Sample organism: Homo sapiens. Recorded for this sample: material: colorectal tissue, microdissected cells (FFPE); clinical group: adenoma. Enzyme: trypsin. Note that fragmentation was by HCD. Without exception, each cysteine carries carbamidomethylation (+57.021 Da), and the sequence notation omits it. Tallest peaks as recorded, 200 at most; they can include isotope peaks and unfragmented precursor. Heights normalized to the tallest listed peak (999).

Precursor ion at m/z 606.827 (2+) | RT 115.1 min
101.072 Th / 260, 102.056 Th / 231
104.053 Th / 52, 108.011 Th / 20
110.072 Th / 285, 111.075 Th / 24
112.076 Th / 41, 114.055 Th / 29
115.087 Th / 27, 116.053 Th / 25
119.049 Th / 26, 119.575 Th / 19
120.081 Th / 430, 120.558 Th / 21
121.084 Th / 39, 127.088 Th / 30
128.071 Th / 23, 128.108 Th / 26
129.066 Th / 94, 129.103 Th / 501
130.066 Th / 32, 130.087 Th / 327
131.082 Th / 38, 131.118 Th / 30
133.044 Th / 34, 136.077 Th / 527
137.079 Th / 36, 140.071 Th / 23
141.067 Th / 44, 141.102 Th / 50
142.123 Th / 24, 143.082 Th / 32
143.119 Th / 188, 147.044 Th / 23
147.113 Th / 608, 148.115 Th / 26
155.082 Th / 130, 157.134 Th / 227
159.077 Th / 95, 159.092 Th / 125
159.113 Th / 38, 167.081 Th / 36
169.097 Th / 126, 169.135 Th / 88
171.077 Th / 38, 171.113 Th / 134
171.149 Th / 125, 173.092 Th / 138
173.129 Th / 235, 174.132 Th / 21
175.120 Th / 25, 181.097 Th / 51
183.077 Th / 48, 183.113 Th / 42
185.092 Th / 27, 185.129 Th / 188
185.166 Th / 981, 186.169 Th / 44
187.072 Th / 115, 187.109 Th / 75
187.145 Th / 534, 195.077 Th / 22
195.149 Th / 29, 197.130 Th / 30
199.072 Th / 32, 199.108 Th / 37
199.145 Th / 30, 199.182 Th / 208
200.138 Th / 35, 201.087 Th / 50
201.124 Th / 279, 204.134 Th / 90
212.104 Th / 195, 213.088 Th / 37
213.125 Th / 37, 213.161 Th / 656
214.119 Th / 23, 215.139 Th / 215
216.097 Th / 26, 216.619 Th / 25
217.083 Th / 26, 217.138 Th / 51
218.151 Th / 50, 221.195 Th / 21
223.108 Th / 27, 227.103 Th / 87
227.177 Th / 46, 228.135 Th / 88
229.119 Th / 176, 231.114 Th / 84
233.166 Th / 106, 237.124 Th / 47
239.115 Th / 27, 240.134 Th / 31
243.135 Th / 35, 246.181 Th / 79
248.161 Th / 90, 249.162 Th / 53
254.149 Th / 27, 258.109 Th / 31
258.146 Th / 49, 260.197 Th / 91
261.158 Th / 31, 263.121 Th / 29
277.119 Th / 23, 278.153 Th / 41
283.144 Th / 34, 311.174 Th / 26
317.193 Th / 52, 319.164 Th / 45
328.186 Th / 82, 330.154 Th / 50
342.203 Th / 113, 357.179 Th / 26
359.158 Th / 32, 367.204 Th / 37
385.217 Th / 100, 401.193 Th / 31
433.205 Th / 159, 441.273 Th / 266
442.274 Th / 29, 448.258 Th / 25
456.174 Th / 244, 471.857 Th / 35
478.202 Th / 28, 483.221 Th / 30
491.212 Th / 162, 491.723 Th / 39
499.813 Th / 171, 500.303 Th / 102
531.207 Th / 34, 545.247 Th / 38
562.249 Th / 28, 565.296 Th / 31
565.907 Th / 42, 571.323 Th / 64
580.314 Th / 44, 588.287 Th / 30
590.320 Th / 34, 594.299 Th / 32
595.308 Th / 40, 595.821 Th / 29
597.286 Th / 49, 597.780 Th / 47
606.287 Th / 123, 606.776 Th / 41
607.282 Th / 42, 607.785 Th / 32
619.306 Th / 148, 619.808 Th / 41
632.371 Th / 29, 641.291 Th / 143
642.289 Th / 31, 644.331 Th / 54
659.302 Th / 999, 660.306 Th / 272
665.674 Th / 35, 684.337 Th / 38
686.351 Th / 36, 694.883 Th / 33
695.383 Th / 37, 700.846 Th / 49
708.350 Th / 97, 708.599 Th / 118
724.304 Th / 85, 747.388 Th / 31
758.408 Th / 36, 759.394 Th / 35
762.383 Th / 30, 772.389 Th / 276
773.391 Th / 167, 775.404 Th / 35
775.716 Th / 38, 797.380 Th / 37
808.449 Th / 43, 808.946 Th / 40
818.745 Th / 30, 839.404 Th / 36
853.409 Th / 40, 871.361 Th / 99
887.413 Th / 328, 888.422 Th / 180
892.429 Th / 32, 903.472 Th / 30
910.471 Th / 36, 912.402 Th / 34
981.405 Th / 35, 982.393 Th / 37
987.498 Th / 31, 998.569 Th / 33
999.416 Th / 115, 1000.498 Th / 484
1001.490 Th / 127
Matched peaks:
- y1, 147.113
- y2, 204.134
- y3, 319.164
- y5, 433.205
- y6, 562.249
- y7, 659.302
- y7++, 330.154
- y8, 772.389
- y9, 887.413
- y10, 1000.498
- b2, 213.161
- b4, 441.273
- y1-H2O, 129.103
- y1-NH3, 130.087
- y2-NH3, 187.109
- y4-NH3, 359.158
- y7-H2O, 641.291
- b2-H2O, 195.149
- a2, 185.166
- int IID, 342.203
- int PEGGN[+0.9840], 456.174
- immonium E, 102.056
- y1 M+1, 148.115
- a2 M+1, 186.169
- b4 M+1, 442.274
- y7-H2O M+1, 642.289
- y7 M+1, 660.306
- y8 M+1, 773.391
- y9 M+1, 888.422
Call: VIIDIPEGGN[+0.9840]GK - 0.90
PTMs: deamidation on N10 | Matched intensity: 39% | Cleavages seen: 9 of 11 | Protein match: SH3 domain-containing protein 19 (SH3D19, Q5HYK7) | Location: 551-562 | Organism: Homo sapiens | Residues the ladder does not order: V1-I2